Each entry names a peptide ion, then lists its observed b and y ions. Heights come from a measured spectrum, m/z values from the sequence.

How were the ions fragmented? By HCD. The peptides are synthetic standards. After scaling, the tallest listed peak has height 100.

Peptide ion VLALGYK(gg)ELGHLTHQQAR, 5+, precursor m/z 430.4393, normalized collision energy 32
175.119 Th, 42 = y1
213.160 Th, 46 = b2
246.156 Th, 17 = y2
284.197 Th, 11 = b3
320.170 Th, 27 = y5^2
370.694 Th, 18 = y6^2
374.215 Th, 15 = y3
427.236 Th, 21 = y7^2
495.765 Th, 27 = y8^2
502.273 Th, 57 = y4
511.274 Th, 19 = y12^3
524.276 Th, 42 = y9^2
565.629 Th, 50 = y13^3
580.818 Th, 64 = y10^2
584.636 Th, 32 = y14^3
622.331 Th, 22 = y15^3
639.332 Th, 72 = y5
645.339 Th, 90 = y11^2
740.380 Th, 100 = y6
766.408 Th, 63 = y12^2
847.940 Th, 17 = y13^2
853.464 Th, 54 = y7
876.450 Th, 39 = y14^2
990.523 Th, 14 = y8

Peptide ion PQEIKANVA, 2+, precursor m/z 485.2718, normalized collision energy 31
189.123 Th, 19 = y2
226.119 Th, 100 = b2
355.161 Th, 71 = b3
391.214 Th, 22 = b7^2
440.748 Th, 20 = b8^2
468.245 Th, 63 = b4
502.298 Th, 31 = y5
596.340 Th, 12 = b5
615.382 Th, 22 = y6
667.377 Th, 30 = b6
744.425 Th, 40 = y7
781.420 Th, 23 = b7
872.484 Th, 29 = y8

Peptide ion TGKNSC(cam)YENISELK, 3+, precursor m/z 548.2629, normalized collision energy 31
147.113 Th, 21 = y1
159.076 Th, 7 = b2
244.627 Th, 2 = b5^2
260.197 Th, 42 = y2
287.171 Th, 5 = b3
295.181 Th, 3 = y5^2
324.642 Th, 11 = b6^2
389.239 Th, 9 = y3
401.214 Th, 9 = b4
406.174 Th, 6 = b7^2
470.695 Th, 8 = b8^2
476.271 Th, 100 = y4
488.246 Th, 11 = b5
498.256 Th, 2 = y8^2
527.717 Th, 13 = b9^2
584.259 Th, 5 = b10^2
589.356 Th, 39 = y5
648.277 Th, 48 = b6
703.398 Th, 96 = y6
742.856 Th, 9 = y12^2
771.367 Th, 21 = y13^2
811.340 Th, 25 = b7
832.441 Th, 56 = y7
940.383 Th, 13 = b8
995.504 Th, 24 = y8
1054.426 Th, 14 = b9
1155.535 Th, 2 = y9
1356.610 Th, 3 = y11

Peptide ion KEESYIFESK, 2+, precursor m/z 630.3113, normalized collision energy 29
147.113 Th, 24 = y1
234.145 Th, 100 = y2
258.145 Th, 12 = b2
363.187 Th, 20 = y3
387.187 Th, 11 = b3
474.219 Th, 4 = b4
510.256 Th, 49 = y4
623.340 Th, 20 = y5
637.283 Th, 12 = b5
750.367 Th, 26 = b6
786.403 Th, 12 = y6
873.435 Th, 30 = y7
897.435 Th, 13 = b7
1002.478 Th, 68 = y8
1026.478 Th, 23 = b8
1113.510 Th, 15 = b9
1131.520 Th, 72 = y9

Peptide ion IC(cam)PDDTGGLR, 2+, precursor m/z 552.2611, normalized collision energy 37
175.119 Th, 9 = y1
274.122 Th, 15 = b2
402.246 Th, 6 = y4
415.704 Th, 10 = y8^2
495.719 Th, 5 = y9^2
503.294 Th, 33 = y5
618.321 Th, 25 = y6
733.348 Th, 18 = y7
830.400 Th, 100 = y8
990.431 Th, 3 = y9

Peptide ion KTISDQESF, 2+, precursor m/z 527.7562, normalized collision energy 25
166.086 Th, 100 = y1
230.150 Th, 4 = b2
253.118 Th, 81 = y2
337.179 Th, 4 = b6^2
343.234 Th, 19 = b3
382.161 Th, 5 = y3
401.701 Th, 12 = b7^2
430.266 Th, 7 = b4
445.217 Th, 16 = b8^2
545.293 Th, 12 = b5
625.246 Th, 2 = y5
673.352 Th, 18 = b6
712.278 Th, 4 = y6
802.394 Th, 63 = b7
825.362 Th, 1 = y7
889.426 Th, 52 = b8

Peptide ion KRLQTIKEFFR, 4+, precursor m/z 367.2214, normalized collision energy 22
175.119 Th, 67 = y1
322.187 Th, 100 = y2
446.594 Th, 67 = y10^3
469.256 Th, 100 = y3
470.766 Th, 67 = y7^2
598.298 Th, 67 = y4

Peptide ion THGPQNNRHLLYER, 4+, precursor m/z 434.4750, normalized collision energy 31
175.119 Th, 37 = y1
239.114 Th, 53 = b2
296.135 Th, 11 = b3
304.162 Th, 12 = y2
347.200 Th, 2 = y5^2
348.169 Th, 6 = b9^3
385.864 Th, 3 = b10^3
415.730 Th, 4 = y6^2
453.220 Th, 8 = b8^2
467.225 Th, 100 = y3
480.588 Th, 19 = y11^3
493.780 Th, 7 = y7^2
499.595 Th, 64 = y12^3
521.247 Th, 3 = b5
521.750 Th, 50 = b9^2
545.282 Th, 15 = y13^3
550.802 Th, 14 = y8^2
578.292 Th, 8 = b10^2
580.309 Th, 72 = y4
607.823 Th, 32 = y9^2
671.852 Th, 23 = y10^2
693.393 Th, 14 = y5
720.379 Th, 4 = y11^2
748.889 Th, 8 = y12^2
830.452 Th, 3 = y6
905.434 Th, 2 = b8

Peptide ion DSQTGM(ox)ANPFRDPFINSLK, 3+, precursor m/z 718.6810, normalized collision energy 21
203.066 Th, 6 = b2
331.125 Th, 10 = b3
432.173 Th, 19 = b4
667.367 Th, 32 = y11^2
724.388 Th, 13 = y12^2
759.907 Th, 16 = y13^2
818.477 Th, 6 = y7
833.424 Th, 16 = y14^2
861.935 Th, 77 = y15^2
912.459 Th, 100 = y16^2
976.488 Th, 13 = y17^2

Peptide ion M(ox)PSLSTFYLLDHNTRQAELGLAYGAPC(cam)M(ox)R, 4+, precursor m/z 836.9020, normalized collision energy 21
245.095 Th, 22 = b2
290.123 Th, 22 = y4^2
435.683 Th, 22 = y7^2
579.238 Th, 78 = y4
650.275 Th, 22 = y5
707.296 Th, 100 = y6
764.376 Th, 22 = b20^3
802.070 Th, 44 = b21^3
825.749 Th, 89 = b22^3
870.360 Th, 56 = y7
880.104 Th, 44 = b23^3
899.111 Th, 22 = b24^3
922.790 Th, 44 = b25^3
941.397 Th, 22 = y8
1238.120 Th, 22 = b22^2

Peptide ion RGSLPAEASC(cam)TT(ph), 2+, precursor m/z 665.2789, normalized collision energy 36
200.032 Th, 7 = y1
291.672 Th, 5 = b6^2
301.080 Th, 41 = y2
301.162 Th, 7 = b3
356.193 Th, 27 = b7^2
391.711 Th, 12 = b8^2
414.246 Th, 49 = b4
435.227 Th, 4 = b9^2
461.110 Th, 12 = y3
511.299 Th, 3 = b5
548.142 Th, 5 = y4
582.336 Th, 36 = b6
619.179 Th, 2 = y5
711.378 Th, 100 = b7
782.416 Th, 48 = b8
869.448 Th, 59 = b9
1029.478 Th, 34 = b10
1130.526 Th, 3 = b11

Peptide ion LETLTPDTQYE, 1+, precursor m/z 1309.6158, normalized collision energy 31
148.060 Th, 4 = y1
243.134 Th, 13 = b2
311.124 Th, 13 = y2
344.182 Th, 23 = b3
439.182 Th, 6 = y3
457.266 Th, 6 = b4
540.230 Th, 7 = y4
558.313 Th, 12 = b5
752.310 Th, 100 = y6
853.357 Th, 18 = y7